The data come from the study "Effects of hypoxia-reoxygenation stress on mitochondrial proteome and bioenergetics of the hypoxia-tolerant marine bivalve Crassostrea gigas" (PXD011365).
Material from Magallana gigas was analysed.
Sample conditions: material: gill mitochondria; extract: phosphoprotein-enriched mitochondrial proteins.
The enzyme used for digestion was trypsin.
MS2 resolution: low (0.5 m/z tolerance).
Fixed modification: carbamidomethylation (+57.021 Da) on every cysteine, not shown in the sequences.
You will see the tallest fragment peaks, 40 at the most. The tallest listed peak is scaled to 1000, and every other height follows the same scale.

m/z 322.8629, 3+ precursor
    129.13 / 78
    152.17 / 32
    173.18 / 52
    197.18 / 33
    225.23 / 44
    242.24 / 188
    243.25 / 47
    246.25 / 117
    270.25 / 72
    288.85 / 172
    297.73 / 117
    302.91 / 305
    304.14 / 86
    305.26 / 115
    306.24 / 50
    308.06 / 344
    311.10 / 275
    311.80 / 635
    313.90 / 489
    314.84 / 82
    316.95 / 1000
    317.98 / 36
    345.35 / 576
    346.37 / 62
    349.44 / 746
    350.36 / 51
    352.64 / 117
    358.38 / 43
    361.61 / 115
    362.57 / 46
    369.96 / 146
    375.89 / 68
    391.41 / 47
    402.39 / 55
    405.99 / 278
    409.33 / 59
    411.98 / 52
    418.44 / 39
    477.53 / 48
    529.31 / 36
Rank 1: VHLNSAVVK
Estimated confidence: 0.50
Alternative assignments: something else (prob. 0.50)
Annotation:
    129.13 / 78 "y1-H2O"
    152.17 / 32 "n/a"
    173.18 / 52 "n/a"
    197.18 / 33 "n/a"
    225.23 / 44 "n/a"
    242.24 / 188 "n/a"
    243.25 / 47 "n/a"
    246.25 / 117 "y2"
    270.25 / 72 "n/a"
    288.85 / 172 "n/a"
    297.73 / 117 "n/a"
    302.91 / 305 "b6-H2O++"
    304.14 / 86 "n/a"
    305.26 / 115 "n/a"
    306.24 / 50 "n/a"
    308.06 / 344 "n/a"
    311.10 / 275 "n/a"
    311.80 / 635 "b6++"
    313.90 / 489 "n/a"
    314.84 / 82 "n/a"
    316.95 / 1000 "p-H2O+++"
    317.98 / 36 "n/a"
    345.35 / 576 "y3"
    346.37 / 62 "n/a"
    349.44 / 746 "n/a"
    350.36 / 51 "n/a"
    352.64 / 117 "b7-NH3++ or b7-H2O++"
    358.38 / 43 "n/a"
    361.61 / 115 "b7++"
    362.57 / 46 "n/a"
    369.96 / 146 "n/a"
    375.89 / 68 "n/a"
    391.41 / 47 "n/a"
    402.39 / 55 "n/a"
    405.99 / 278 "n/a"
    409.33 / 59 "n/a"
    411.98 / 52 "n/a"
    418.44 / 39 "n/a"
    477.53 / 48 "n/a"
    529.31 / 36 "n/a"